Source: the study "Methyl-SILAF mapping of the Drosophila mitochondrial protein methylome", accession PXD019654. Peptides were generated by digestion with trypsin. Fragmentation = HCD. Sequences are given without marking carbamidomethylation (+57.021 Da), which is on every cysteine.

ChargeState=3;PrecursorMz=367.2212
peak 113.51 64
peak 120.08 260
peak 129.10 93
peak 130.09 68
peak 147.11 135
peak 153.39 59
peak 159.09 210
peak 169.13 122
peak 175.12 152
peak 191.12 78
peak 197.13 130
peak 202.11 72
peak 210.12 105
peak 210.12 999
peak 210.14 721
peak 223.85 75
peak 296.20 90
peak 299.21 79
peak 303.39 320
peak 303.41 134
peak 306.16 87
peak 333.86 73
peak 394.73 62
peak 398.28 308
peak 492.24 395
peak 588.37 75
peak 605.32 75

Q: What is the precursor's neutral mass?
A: 1098.642 Da, found by subtracting 1.00728 from the m/z and multiplying the difference by 3.

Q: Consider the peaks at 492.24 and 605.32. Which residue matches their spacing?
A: The difference is 113.08, which corresponds to leucine or isoleucine (L/I), residue mass 113.08.

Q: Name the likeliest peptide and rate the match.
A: KGLVPLWMR (prob. 0.99)

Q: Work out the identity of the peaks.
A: 175.12 y1 | 306.16 y2 | 492.24 y3 | 605.32 y4 | 299.21 b3 | 398.28 b4 | 296.20 b6-NH3++ | 159.09 imm. W